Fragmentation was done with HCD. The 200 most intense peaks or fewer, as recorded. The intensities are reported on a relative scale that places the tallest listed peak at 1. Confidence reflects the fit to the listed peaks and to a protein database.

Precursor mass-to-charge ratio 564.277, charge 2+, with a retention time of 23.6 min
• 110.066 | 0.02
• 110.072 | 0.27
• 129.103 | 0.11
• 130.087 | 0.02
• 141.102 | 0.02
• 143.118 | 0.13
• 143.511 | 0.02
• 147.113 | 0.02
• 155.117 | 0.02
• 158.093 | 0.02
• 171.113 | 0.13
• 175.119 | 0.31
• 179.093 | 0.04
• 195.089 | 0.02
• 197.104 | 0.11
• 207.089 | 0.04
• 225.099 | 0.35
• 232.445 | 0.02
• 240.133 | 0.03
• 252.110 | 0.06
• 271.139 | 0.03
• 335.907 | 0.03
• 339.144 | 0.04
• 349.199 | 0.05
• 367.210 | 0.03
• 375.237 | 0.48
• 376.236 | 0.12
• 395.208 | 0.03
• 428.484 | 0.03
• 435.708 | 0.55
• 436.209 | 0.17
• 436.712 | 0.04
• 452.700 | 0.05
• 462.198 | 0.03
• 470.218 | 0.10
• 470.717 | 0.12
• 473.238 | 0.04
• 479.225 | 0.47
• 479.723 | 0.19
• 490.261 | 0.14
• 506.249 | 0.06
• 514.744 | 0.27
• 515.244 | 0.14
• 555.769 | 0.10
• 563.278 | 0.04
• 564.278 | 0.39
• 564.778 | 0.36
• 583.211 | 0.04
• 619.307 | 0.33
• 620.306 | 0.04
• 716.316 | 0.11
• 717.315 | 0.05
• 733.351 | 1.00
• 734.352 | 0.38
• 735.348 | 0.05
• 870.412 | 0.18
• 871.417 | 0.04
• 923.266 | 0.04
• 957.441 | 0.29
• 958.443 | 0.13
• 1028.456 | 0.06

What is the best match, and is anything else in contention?
1. VASHNEDTVR	99%

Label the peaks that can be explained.
175.119: y1 | 375.237: y3 | 490.261: y4 | 619.307: y5 | 733.351: y6 | 870.412: y7 | 435.708: y7²⁺ | 957.441: y8 | 479.225: y8²⁺ | 514.744: y9²⁺ | 171.113: b2 | 395.208: b4 | 158.093: y1-NH3 | 473.238: y4-NH3 | 470.218: y8-H2O²⁺ | 470.717: y8-NH3²⁺ | 240.133: b3-H2O | 143.118: a2 | 367.210: a4 | 555.769: p-NH3²⁺ | 564.278: p²⁺ | 197.104: int. SH-CO | 207.089: int. SH-H2O | 225.099: int. SH | 252.110: int. HN | 339.144: int. SHN | 110.072: imm(H) | 436.209: y7²⁺ 13C | 436.712: y7²⁺ 13C2 | 479.723: y8²⁺ 13C | 515.244: y9²⁺ 13C | 564.778: p²⁺ 13C | 620.306: y5 13C | 734.352: y6 13C | 871.417: y7 13C | 958.443: y8 13C

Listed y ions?
y1, y3, y4, y5, y6, y7, y8 and y9.

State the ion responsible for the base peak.
It is y6 at m/z 733.351: the last 6 residues (NEDTVR), charge 1+.

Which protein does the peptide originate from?
Proline dehydrogenase 1, mitochondrial (PRODH, O43272), residues 495 to 504.

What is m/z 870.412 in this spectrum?
The peak at m/z 870.412 is y7: the last 7 residues (HNEDTVR), charge 1+.